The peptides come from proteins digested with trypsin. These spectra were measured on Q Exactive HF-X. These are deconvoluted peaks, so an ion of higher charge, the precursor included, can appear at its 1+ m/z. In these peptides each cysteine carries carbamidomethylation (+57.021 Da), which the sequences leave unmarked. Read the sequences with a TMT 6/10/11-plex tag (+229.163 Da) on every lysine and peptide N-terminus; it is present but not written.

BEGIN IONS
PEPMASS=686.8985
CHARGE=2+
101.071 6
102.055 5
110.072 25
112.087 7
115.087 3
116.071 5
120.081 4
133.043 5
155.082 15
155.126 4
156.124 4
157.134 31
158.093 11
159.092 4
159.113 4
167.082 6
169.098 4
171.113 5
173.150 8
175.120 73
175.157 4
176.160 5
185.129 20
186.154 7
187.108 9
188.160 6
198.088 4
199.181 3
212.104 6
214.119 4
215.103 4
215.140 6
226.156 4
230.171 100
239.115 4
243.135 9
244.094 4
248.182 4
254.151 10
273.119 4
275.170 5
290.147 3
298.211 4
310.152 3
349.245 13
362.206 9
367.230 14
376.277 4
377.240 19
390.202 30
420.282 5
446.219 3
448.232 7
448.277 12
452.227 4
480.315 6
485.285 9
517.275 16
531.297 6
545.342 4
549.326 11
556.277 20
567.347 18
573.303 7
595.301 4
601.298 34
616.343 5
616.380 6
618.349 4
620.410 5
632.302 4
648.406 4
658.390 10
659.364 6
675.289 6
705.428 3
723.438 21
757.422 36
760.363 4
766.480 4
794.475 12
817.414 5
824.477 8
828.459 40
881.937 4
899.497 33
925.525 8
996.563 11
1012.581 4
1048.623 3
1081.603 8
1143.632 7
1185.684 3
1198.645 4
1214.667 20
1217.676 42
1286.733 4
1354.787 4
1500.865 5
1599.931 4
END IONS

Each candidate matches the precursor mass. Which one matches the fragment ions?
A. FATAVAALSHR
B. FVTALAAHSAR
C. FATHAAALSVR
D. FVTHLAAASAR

C
Matched b and y ions stand at 7 for A, 3 for B, 13 for C and 4 for D.

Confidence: 0.99
Identified fragments:
110.072 Imm-H
112.087 Imm-R-17
120.081 Imm-F
158.093 y(1)-17
175.120 y(1)
214.119 int AAA
230.171 cleaved tag
310.152 int ATH
349.245 a(1)
377.240 b(1)
420.282 a(2)
448.277 b(2)
545.342 y(5)
549.326 b(3)
616.380 y(6)
757.422 b(5)
824.477 y(8)
828.459 b(6)
899.497 b(7)
925.525 y(9)
996.563 y(10)
1012.581 b(8)
1081.603 b(9)-18